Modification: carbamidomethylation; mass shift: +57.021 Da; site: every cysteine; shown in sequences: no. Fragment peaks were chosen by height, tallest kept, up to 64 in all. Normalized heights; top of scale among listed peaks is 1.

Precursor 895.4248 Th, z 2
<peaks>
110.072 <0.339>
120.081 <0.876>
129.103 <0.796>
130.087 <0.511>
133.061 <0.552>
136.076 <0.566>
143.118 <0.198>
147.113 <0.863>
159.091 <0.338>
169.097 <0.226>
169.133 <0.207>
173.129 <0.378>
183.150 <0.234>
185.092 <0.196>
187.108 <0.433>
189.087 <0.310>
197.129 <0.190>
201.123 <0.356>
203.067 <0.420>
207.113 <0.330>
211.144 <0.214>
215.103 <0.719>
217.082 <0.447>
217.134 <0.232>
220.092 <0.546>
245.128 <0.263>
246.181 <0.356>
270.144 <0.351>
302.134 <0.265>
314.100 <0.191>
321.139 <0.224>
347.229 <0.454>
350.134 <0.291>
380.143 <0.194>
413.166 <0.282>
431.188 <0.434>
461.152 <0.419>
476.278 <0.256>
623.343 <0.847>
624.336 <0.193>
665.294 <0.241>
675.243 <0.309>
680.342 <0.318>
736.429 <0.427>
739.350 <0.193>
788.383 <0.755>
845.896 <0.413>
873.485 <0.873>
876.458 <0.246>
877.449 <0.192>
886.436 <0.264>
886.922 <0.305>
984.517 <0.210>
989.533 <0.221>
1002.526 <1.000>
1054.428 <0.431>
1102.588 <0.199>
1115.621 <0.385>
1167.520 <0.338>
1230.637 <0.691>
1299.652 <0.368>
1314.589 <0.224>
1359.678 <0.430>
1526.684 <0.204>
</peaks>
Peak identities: y1 +K 147.11 | y2 +V 246.18 | y3 +T 347.23 | y4 +E 476.28 | y5 +F 623.34 | y6 +I 736.43 | y7 +H 873.49 | y8 +E 1002.53 | y9 +I 1115.62 | y10 +D 1230.64 | y11 +E 1359.68 | y11 2+ 680.34 | y13 2+ +SE 788.38 | y14 2+ +D 845.90 | b2 +VD 215.10 | b3 +S 302.13 | b6 +EED 675.24 | b9 +IEH 1054.43 | b10 +I 1167.52 | b11 +F 1314.59 | y1-H2O 129.10 | y1-NH3 130.09 | y8-H2O 984.52 | b4-H2O 413.17 | b13-H2O 1526.68 | a2 187.11 | precursor-NH3 2+ 886.92 | internal TV-CO 173.13 | internal SE-CO 189.09 | internal TV 201.12 | internal DS 203.07 | internal SE 217.08 | internal DSEE 461.15 | H immonium 110.07 | F immonium 120.08
Possible sequences:
  VDSEEDIEHIFETVK, probability 99%
Modified residues: none; Error: -3.8 ppm; Explained intensity: 67%; Bond coverage: 14 of 14; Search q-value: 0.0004; Protein: Urea amidolyase (DUR1,2, P32528); Protein's organism: Saccharomyces cerevisiae; Residues whose order the peaks leave open: none

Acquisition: This sample is of Saccharomyces cerevisiae origin. Conditions of this sample: material: affinity-purified protein complexes from cell lysate; medium: YPD rich medium; time: grown to OD600 1.0; extract: anti-FLAG or IgG bead affinity purification, on-bead trypsin digest. Cleavage enzyme: trypsin. The instrument was Q Exactive HF, and the fragmentation method was HCD.